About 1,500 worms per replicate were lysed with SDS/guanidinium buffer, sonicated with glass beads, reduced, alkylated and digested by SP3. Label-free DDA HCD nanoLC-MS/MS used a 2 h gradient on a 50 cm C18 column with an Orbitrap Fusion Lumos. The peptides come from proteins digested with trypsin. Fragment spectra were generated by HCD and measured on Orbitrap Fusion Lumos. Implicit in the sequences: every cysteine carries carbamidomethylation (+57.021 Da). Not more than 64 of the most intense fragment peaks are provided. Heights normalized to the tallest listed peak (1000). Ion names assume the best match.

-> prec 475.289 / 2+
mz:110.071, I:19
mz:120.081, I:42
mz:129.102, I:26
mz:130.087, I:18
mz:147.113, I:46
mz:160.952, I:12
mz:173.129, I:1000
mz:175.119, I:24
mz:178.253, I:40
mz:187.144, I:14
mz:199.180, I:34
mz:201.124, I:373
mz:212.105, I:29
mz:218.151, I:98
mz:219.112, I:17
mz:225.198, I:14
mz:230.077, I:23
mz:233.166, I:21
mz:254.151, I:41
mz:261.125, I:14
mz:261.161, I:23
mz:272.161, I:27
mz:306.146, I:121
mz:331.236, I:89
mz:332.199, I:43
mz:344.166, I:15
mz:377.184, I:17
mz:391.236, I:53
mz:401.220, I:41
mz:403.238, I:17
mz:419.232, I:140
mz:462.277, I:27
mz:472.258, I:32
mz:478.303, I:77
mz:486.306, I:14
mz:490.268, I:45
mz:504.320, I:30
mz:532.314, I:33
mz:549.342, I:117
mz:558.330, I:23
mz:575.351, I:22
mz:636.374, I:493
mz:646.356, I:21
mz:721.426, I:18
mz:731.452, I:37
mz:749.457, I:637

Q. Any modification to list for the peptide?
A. No modifications to list.

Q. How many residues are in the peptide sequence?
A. Residues: 9.

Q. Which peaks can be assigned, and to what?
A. 120.081 immonium F | 129.102 y1-H2O | 130.087 y1-NH3 | 147.113 y1 | 173.129 a2 | 201.124 b2 | 218.151 y2 | 219.112 internal AF | 233.166 internal FL-CO | 254.151 internal LSA-H2O | 261.161 internal FL | 272.161 internal LSA | 306.146 internal SAF | 331.236 y3 | 332.199 internal AFL | 403.238 internal AFLA | 419.232 internal LSAF | 478.303 y4 | 532.314 y5-NH3 | 549.342 y5 | 636.374 y6 | 731.452 y7-H2O | 749.457 y7

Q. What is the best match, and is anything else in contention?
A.
1. SLLSAFLAK	99%